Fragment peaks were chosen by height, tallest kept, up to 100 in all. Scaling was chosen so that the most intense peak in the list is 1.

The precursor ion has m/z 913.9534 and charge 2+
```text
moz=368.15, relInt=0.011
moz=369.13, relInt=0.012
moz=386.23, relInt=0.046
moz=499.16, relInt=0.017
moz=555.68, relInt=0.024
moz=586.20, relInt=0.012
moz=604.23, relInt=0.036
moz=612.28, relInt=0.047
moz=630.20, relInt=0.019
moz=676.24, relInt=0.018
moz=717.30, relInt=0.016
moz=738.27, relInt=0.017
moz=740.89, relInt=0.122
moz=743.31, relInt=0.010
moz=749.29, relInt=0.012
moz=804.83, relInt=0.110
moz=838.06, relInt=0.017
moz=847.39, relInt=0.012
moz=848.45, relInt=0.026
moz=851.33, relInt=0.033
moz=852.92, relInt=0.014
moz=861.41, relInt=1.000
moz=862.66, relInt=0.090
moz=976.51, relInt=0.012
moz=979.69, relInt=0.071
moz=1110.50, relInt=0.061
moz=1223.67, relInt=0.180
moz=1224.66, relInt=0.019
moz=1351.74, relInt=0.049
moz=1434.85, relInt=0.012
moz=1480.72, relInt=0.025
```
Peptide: (+229.16)-YC(+57.02)GQLQMIQEQIS (99%)
Modifications: a TMT 6/10/11-plex tag on the N-terminus and carbamidomethylation on C2
Explained intensity: 23%
Bond coverage: 6 of 12
Protein match: Keratin, type I cytoskeletal 9 (KRT9, P35527)
Protein positions: 405-417
Taxon: Homo sapiens
Observed mass: 1825.892 Da
Peptide ends: one end was not made by the enzyme
Stretches of unproven order: Y1-L5, Q11-S13
Peak identities: [(604.23, "y5+"), (848.45, "y7+"), (851.33, "b5+"), (979.69, "b6+"), (1110.50, "b7+"), (1223.67, "b8+"), (1351.74, "b9+"), (1480.72, "b10+"), (1224.66, "b8+ M+1")]

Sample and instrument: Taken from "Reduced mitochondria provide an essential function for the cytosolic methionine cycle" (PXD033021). The material is from Paratrimastix pyriformis. The sample: material: cells; tmt channels: differential centrifugation subcellular fractions (LOPIT). The digestion used trypsin. Instrument = Orbitrap Fusion; fragmentation = CID. Low-resolution MS/MS; allow 0.5 m/z on fragment masses.